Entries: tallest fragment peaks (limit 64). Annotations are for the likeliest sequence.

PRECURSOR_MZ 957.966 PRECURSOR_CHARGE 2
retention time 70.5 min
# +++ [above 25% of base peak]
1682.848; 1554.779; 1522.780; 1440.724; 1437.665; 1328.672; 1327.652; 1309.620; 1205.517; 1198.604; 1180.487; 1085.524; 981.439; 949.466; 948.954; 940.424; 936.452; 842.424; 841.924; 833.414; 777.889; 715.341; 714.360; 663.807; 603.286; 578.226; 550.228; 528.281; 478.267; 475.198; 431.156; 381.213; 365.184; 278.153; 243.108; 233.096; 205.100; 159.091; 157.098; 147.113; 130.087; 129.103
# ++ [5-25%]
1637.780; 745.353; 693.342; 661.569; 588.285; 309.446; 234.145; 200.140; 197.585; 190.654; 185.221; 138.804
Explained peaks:
1327.652 y_11
1085.524 y_9
949.466 parent-NH3++
365.184 y_3
1198.604 y_10
842.424 y_14++ isotope
278.153 y_2
948.954 parent-H2O++
147.113 y_1
841.924 y_14++
205.100 a_2
1554.779 y_13
1440.724 y_12
833.414 y_14-NH3++
243.108 QN internal
233.096 b_2
1309.620 b_11
1682.848 y_14
130.087 y_1-NH3
129.103 y_1-H2O
777.889 y_13++
1437.665 b_12
478.267 y_4
981.439 b_8
475.198 b_4
1637.780 b_14
588.285 b_5
Ranking:
- TMQNLEIELQSQLSMK and a sodium ion in place of a proton (+21.982 Da), position not fixed by the fragments | fairly high
From protein: Keratin, type I cytoskeletal 14 (KRT14, P02533) | Protein positions: 337-352 | Species: Homo sapiens | Observed mass: 1913.917 Da

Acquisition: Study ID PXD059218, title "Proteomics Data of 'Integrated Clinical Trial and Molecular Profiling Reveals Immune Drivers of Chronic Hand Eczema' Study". Species: Homo sapiens. Recorded for this sample: material: skin. The proteins underwent trypsin digestion. Mass spectrometer: Orbitrap Exploris 480. Fragmentation method: HCD.